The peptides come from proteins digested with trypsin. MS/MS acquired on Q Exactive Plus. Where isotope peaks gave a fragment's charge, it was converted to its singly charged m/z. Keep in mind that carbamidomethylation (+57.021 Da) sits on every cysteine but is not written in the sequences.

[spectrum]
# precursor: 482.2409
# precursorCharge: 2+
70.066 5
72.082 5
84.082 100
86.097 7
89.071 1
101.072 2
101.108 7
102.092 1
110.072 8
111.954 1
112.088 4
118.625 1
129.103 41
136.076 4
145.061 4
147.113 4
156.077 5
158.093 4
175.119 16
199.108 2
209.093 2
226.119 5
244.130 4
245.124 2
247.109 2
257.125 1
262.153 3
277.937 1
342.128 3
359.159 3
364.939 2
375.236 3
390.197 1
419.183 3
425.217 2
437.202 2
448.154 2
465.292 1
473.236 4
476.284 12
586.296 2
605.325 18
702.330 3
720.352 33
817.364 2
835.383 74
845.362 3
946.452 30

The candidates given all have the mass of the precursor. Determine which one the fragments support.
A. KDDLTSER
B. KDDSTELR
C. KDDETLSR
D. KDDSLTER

C
Matching the b and y ions to the spectrum gives 6 for A, 6 for B, 10 for C and 6 for D.

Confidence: 99%
Labelled peaks:
imm. K-NH3 84.08
imm. L/I 86.10
a1 101.11
imm. R-NH3 112.09
y1-NH3 158.09
y1 175.12
b2-H2O 226.12
b2 244.13
y2-NH3 245.12
y2 262.15
b3-NH3 342.13
b3 359.16
y3 375.24
precursor-H2O++ 473.24
y4 476.28
y5 605.33
b6 702.33
y6 720.35
y7-H2O 817.36
y7 835.38